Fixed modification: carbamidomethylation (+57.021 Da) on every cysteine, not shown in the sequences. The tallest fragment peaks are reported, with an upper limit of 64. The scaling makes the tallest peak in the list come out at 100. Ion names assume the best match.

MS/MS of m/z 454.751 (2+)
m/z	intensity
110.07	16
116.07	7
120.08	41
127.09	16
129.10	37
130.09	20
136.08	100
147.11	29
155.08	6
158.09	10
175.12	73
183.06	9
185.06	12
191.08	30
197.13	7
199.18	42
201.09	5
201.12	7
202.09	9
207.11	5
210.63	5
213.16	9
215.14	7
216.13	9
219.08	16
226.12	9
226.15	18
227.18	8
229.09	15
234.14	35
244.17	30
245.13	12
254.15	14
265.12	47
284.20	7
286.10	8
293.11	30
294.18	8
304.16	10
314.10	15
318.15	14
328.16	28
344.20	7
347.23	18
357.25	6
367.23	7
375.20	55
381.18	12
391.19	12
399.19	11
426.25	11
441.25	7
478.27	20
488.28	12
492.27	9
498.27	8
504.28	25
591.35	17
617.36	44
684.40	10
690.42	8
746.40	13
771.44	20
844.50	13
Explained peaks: 147.11 = y1; 234.14 = y2; 347.23 = y3; 478.27 = y4; 591.35 = y5; 690.42 = y6; 219.08 = b2; 318.15 = b3; 129.10 = y1-H2O; 130.09 = y1-NH3; 216.13 = y2-H2O; 155.08 = b2-CH4SO; 254.15 = b3-CH4SO; 367.23 = b4-CH4SO; 498.27 = b5-CH4SO; 191.08 = a2
Top hit: M(+15.99)AVIMLSK
Est. probability: 99%
Lower-ranked matches: none
Mods: oxidation on M1
Elemental formula: C39H73N9O11S2
Monoisotopic mass: 907.4871 Da
Matched intensity: 24%

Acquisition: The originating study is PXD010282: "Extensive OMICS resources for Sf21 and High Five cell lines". Species listed for the study: Spodoptera frugiperda and Trichoplusia ni. The sample: strain: Sf21; material: cells; extract: tryptic peptides, high pH reversed-phase prefractionated; method: MaxQuant Andromeda peak list, HCD FTMS. The digest was prepared with trypsin. Where isotope peaks gave a fragment's charge, it was converted to its singly charged m/z.